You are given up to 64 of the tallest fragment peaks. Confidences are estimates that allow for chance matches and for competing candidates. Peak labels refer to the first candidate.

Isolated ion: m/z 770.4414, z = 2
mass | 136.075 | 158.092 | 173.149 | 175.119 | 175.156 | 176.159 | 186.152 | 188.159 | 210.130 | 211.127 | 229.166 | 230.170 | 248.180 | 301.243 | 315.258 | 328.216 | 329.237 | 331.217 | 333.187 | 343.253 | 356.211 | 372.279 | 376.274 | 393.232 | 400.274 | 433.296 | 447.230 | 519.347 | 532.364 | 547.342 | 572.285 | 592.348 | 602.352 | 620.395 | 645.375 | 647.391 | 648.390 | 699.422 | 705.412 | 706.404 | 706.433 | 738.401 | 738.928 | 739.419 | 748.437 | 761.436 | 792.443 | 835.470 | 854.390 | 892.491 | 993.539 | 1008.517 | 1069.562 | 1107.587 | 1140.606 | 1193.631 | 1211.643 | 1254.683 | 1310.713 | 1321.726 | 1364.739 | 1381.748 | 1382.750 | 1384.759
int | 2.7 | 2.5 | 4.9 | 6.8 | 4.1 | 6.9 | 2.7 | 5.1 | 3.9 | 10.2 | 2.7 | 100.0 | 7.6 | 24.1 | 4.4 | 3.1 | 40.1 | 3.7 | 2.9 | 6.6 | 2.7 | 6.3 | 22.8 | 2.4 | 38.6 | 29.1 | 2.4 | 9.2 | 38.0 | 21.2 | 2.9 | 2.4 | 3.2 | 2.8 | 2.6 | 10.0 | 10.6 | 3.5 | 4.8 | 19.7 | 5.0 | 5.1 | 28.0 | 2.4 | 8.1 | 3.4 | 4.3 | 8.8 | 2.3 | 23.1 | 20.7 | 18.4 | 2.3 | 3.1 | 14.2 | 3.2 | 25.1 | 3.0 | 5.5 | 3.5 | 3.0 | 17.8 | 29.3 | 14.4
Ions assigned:
ion	m/z
y(1)	376.274
y(2)	433.296
y(3)	532.364
y(4)	647.391
y(5)	748.437
y(6)	835.470
y(7)	892.491
y(8)	993.539
y(9)	1140.606
y(10)	1211.643
b(1)	329.237
b(2)	400.274
b(3)	547.342
b(4)	648.390
b(5)	705.412
b(6)	792.443
b(8)	1008.517
b(9)	1107.587
y(10)-H2O	1193.631
a(1)	301.243
a(2)	372.279
a(3)	519.347
a(4)	620.395
parent-H2O^2	761.436
intact tag	230.170
Proposed sequence: (+229.16)-VAFTGSTDVGK(+229.16)
Confidence: confident
Modifications: a TMT 6/10/11-plex tag on the N-terminus and a TMT 6/10/11-plex tag on K11
Chemical formula: C63[13C]8H116N14[15N]2O21
Precursor error: -1.8 ppm
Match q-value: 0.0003

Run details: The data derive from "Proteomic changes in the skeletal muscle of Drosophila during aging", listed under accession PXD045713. Sample from Drosophila melanogaster. Sample details: run type: fraction series; strain: w1118; material: thorax (skeletal muscle), male; mixed conditions: age 1 week and 8 weeks; fraction: 3. The digesting enzyme was trypsin. The fragmentation method was HCD, and the measurements were made on Orbitrap Fusion.